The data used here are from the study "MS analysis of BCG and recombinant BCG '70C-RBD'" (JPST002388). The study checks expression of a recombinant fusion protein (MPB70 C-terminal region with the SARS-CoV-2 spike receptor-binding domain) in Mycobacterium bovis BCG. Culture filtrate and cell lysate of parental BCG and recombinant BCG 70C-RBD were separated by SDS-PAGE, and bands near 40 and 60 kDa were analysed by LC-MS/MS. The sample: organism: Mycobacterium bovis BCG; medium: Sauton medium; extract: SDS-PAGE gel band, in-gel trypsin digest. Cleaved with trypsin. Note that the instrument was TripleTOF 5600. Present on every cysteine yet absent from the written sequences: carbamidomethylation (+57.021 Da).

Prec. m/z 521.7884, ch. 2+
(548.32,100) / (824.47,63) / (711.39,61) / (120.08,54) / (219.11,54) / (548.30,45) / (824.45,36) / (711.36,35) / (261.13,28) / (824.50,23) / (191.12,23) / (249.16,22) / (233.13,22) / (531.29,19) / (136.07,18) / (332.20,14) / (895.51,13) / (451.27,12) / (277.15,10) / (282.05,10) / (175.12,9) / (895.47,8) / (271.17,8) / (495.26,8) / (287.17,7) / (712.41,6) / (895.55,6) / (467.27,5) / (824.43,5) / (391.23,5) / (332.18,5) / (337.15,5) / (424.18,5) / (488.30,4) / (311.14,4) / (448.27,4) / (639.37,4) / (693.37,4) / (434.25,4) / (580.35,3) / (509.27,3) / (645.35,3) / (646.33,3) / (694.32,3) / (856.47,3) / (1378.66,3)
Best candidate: FALYPYIR [very high]
PTMs: none | Mass error: -2.4 ppm | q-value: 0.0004 | Measured neutral mass: 1041.562 Da | Order not fixed by the main ion series: Y6-I7
Peak identities: 120.08 Imm-F, 136.07 Imm-Y, 175.12 y1+, 191.12 a2+, 219.11 b2+, 233.13 int(YP-CO), 261.13 int(YP), 271.17 y2-NH3+, 332.20 b3+, 424.18 int(YPY), 434.25 y3-NH3+, 451.27 y3+, 495.26 b4+, 531.29 y4-NH3+, 548.32 y4+, 711.39 y5+, 824.47 y6+, 895.51 y7+